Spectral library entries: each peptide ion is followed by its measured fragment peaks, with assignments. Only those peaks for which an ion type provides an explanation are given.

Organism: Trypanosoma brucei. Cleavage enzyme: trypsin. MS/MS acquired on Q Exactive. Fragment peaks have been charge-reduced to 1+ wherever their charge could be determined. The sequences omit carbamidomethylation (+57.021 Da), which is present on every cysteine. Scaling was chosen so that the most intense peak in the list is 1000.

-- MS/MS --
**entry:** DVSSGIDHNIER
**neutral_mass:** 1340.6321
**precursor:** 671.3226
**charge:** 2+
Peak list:
[110.072, 226] <imm H>
[117.066, 61] <int(SG-CO)>
[145.061, 66] <int(SG)>
[158.093, 37] <y1-NH3>
[175.119, 241] <y1>
[187.108, 738] <a2>
[214.083, 49] <int(SSG-H2O)>
[215.103, 271] <b2>
[232.092, 40] <int(SSG)>
[284.125, 71] <b3-H2O>
[302.135, 81] <b3>
[304.161, 70] <y2>
[417.244, 34] <y3>
[428.178, 41] <b5-H2O>
[531.288, 120] <y4>
[668.348, 473] <y5>
[783.377, 439] <y6>
[896.469, 53] <y7>
[953.480, 385] <y8>
[1022.500, 31] <y9-H2O>
[1040.513, 540] <y9>
[1109.530, 72] <y10-H2O>
[1127.547, 1000] <y10>
[1226.610, 82] <y11>
[1341.643, 457] <parent>
Certainty: 0.99

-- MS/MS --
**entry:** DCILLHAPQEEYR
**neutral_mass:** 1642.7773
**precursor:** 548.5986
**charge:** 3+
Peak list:
[101.071, 159] <imm Q>
[102.056, 167] <imm E>
[110.072, 457] <imm H>
[136.076, 816] <imm Y>
[175.119, 236] <y1>
[248.069, 83] <a2>
[276.065, 304] <b2>
[322.187, 80] <int(LHA)>
[338.183, 124] <y2>
[364.235, 129] <int(LLH)>
[411.194, 90] <y6++>
[435.269, 82] <int(LLHA)>
[628.321, 97] <y10++>
[821.383, 1000] <y6>
[892.416, 405] <y7>
[1029.475, 406] <y8>
Certainty: 0.99

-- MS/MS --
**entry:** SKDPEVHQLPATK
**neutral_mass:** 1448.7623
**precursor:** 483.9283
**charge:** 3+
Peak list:
[101.071, 73] <imm Q>
[102.056, 110] <imm E>
[110.072, 189] <imm H>
[129.103, 1000] <y1-H2O>
[130.086, 279] <y1-NH3>
[147.113, 410] <y1>
[199.108, 72] <b2-NH3>
[216.135, 73] <b2>
[230.150, 43] <y2-H2O>
[248.160, 146] <y2>
[331.161, 66] <b3>
[416.254, 137] <y4>
[529.334, 42] <y5>
[657.394, 26] <y6>
[794.454, 99] <y7>
[1034.531, 30] <b9>
[1119.619, 323] <y10>
[1234.638, 87] <y11>
Certainty: 0.99